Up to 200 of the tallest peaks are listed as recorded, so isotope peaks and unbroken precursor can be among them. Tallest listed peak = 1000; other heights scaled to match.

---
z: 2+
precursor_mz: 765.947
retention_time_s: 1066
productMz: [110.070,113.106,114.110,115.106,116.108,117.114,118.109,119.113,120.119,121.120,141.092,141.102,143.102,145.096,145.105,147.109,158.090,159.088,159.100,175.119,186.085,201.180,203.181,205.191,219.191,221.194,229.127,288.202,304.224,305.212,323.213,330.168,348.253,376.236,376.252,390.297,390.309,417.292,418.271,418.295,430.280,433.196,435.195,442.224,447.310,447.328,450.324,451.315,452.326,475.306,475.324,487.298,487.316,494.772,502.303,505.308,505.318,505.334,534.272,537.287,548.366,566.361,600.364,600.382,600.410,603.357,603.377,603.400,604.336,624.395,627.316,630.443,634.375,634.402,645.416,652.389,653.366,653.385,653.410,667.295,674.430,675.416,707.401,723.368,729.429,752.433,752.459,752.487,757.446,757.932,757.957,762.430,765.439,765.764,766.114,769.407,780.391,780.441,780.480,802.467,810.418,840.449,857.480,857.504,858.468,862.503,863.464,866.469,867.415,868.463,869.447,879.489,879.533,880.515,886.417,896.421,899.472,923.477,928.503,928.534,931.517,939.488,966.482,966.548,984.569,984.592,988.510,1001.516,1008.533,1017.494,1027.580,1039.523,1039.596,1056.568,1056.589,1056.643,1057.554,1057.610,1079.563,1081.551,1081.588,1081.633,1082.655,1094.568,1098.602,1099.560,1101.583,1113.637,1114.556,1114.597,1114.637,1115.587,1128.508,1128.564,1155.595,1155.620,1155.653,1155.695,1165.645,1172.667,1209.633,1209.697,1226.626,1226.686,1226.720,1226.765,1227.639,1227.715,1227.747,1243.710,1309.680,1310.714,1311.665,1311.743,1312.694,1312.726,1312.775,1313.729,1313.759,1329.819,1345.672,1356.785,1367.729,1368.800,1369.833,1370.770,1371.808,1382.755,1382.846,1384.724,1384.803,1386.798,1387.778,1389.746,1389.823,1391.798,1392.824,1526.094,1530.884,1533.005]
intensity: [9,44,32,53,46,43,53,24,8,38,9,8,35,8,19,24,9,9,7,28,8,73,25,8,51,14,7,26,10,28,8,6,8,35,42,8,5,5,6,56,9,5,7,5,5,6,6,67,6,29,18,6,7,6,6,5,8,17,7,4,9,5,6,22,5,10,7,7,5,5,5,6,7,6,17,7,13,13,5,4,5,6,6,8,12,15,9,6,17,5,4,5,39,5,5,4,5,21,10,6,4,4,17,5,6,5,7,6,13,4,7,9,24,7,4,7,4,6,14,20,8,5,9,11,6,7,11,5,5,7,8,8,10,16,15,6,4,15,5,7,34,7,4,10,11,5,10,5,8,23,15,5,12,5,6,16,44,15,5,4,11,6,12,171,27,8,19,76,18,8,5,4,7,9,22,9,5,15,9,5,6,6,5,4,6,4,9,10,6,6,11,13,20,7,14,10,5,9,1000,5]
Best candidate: [+304.2054]-AVQAQEGIAALR, secure
Modifications: an iTRAQ 8-plex tag on the N-terminus
Molecular formula: C59[13C]7H115N20[15N]O20
Calculated mass: 1529.8832 Da
Backbone bonds with an ion: 10 of 11
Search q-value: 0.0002
Neutral mass: 1529.879 Da
Order not shown by the fragments: G7-I8
Ions assigned:
113.106  tag reporter
114.110  tag reporter
115.106  tag reporter
116.108  tag reporter
117.114  tag reporter
118.109  tag reporter
119.113  tag reporter
120.119  tag reporter
121.120  tag reporter
175.119  y1
288.202  y2
305.212  cleaved tag
348.253  a1
376.252  b1
430.280  y4
447.328  a2
475.324  b2
600.382  y6
603.377  b3
674.430  b4
729.429  y7
757.446  precursor-NH3(2+)
802.467  b5
840.449  y8-NH3
857.480  y8
928.534  y9
931.517  b6
1056.589  y10
1155.620  b9-NH3
1155.653  y11
1172.667  b9
1226.686  b10-NH3
1243.710  b10
1356.785  b11
Probable co-eluting peptide: [+304.2054]-LSFQVSDK[+304.2054], 2+, precursor 766.45. Ions: b2 505.334, y3 653.385, b5 879.533, y6 1027.580, b7 1081.588

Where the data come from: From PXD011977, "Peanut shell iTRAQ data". Source organism: Arachis hypogaea. Conditions of this sample: run type: fraction series; material: shell; extract: high-pH reversed-phase peptide fraction; itraq channels: mixed treatment conditions. Digestion protease: trypsin. Mass spectrometer: TripleTOF 5600.